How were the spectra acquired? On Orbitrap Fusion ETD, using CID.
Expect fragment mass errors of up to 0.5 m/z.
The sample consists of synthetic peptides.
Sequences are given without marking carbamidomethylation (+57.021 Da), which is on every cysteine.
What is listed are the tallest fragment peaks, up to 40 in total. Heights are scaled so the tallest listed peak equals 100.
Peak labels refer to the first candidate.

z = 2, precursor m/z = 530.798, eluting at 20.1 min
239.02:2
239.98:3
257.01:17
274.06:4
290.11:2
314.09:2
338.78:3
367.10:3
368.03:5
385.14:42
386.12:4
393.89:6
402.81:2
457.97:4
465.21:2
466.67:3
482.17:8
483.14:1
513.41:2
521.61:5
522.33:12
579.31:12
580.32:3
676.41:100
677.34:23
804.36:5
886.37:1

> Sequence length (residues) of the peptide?
Peptide length = 10 residues.

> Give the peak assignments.
676.41  y(6)
385.14  b(4) or y(3)
677.34  y(6) isotope
257.01  b(3)
579.31  y(5) or b(6)
482.17  y(4) or b(5)
804.36  y(7)
338.78  y(6)++
466.67  y(8)++
239.98  b(3)-NH3
239.02  b(3)-H2O
290.11  y(5)++
402.81  y(7)++
886.37  b(9)

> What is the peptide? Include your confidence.
AGQQPPPPLR
Reliability: 99%

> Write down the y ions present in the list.
y5, y6, y7 and y8.

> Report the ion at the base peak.
m/z 676.41 corresponds to y(6), i.e. the last 6 residues (PPPPLR), charge 1+.

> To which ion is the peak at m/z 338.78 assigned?
mz=338.78; ion=y(6)++; description=the last 6 residues (PPPPLR), charge 2+

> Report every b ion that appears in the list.
b3 and b9.